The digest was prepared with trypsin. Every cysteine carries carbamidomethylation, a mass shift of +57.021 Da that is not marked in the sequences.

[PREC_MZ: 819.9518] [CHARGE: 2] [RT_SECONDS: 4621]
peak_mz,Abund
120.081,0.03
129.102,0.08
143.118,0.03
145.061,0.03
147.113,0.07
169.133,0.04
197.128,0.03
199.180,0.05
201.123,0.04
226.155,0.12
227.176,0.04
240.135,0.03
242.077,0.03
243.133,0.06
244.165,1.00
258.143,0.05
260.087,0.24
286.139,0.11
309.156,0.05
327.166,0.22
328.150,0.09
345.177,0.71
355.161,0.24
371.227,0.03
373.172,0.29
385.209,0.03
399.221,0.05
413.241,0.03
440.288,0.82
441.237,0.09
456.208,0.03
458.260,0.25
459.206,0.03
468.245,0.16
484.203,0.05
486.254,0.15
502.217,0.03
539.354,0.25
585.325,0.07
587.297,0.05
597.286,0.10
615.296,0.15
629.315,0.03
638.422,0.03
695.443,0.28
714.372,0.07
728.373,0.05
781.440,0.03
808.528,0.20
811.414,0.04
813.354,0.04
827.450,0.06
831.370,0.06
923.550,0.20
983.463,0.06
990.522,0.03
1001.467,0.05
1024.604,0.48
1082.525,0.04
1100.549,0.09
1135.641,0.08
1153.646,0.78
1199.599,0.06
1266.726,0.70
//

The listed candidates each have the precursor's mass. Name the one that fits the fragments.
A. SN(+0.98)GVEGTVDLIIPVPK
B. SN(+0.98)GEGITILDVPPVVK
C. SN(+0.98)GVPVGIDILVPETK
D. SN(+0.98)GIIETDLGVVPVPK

Final answer: D, SN(+0.98)GIIETDLGVVPVPK. Matches among the b and y ions: 5 for A, 6 for B, 3 for C and 18 for D.

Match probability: 98%
Peak assignments: 129.10 y1-H2O; 147.11 y1; 169.13 VP-CO internal; 197.13 VP internal; 199.18 II-CO internal; 226.16 y2-H2O; 227.18 II internal; 242.08 b3-H2O; 243.13 IE internal; 244.17 y2; 260.09 b3; 286.14 N(+0.98)GI internal; 345.18 a4; 355.16 b4-H2O; 373.17 b4; 385.21 DLGV internal; 399.22 N(+0.98)GII internal; 413.24 GIIE internal; 440.29 y4; 458.26 a5; 459.21 IETD internal; 468.25 b5-H2O; 486.25 b5; 539.35 y5; 597.29 b6-H2O; 615.30 b6; 638.42 y6; 695.44 y7; 808.53 y8; 813.35 b8-H2O; 831.37 b8; 923.55 y9; 983.46 b10-H2O; 1001.47 b10; 1024.60 y10; 1082.53 b11-H2O; 1100.55 b11; 1135.64 y11-H2O; 1153.65 y11; 1266.73 y12